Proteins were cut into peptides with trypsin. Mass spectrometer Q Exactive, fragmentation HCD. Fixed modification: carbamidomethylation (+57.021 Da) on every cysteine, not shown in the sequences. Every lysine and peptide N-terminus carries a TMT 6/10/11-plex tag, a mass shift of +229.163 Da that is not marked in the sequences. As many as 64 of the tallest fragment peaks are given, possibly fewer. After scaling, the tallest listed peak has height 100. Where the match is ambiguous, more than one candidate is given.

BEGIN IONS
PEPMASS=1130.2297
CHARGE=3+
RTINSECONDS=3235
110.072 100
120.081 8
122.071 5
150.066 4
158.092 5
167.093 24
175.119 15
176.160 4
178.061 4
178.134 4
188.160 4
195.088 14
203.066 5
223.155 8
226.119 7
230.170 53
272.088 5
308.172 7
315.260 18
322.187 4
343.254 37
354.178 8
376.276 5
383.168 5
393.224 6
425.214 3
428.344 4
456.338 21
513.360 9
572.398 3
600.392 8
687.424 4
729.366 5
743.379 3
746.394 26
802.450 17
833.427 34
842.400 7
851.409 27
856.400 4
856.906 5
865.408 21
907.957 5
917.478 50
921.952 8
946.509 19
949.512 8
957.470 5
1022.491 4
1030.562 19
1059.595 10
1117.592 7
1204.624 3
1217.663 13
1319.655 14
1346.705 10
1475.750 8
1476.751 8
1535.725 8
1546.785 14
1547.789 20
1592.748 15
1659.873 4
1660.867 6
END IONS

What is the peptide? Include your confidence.
LLGSSDDLSSDSEGHIAEESALLSPQQAFR - 99%

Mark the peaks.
{"imm. H": 110.072, "whole tag": 230.170, "b7": 917.478, "b1": 343.254, "y7": 833.427, "y6": 746.394, "int(GH-CO)": 167.093, "b2": 456.338, "b15++": 865.408, "y14 M+1": 1547.789, "b8": 1030.562, "y8": 946.509, "a1": 315.260, "b6": 802.450, "y1": 175.119, "b14": 1592.748, "y14": 1546.785, "int(GH)": 195.088, "b11": 1319.655, "y11": 1217.663, "y12": 1346.705, "y9": 1059.595, "b3": 513.360, "b16++": 921.952, "y13 M+1": 1476.751, "b4": 600.392, "int(PQQ)": 354.178, "imm. F": 120.081, "b13": 1535.725, "y13": 1475.750, "int(GHI)": 308.172, "b9": 1117.592, "int(PQ)": 226.119, "y15 M+1": 1660.867, "y3": 393.224, "b15-H2O++ M+1": 856.906, "y6-NH3": 729.366, "b17++": 957.470, "int(SD)": 203.066, "y1-NH3": 158.092, "y2": 322.187, "b5": 687.424, "y15": 1659.873, "b15-H2O++": 856.400, "a2": 428.344, "b10": 1204.624, "a4": 572.398, "int(PQQA)": 425.214}

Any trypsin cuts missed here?
Missed cleavages: none.

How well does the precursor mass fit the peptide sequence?
The computed m/z is 1130.2284; the error is therefore +1.2 ppm.

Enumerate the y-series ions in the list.
y1, y2, y3, y6, y7, y8, y9, y11, y12, y13, y14 and y15.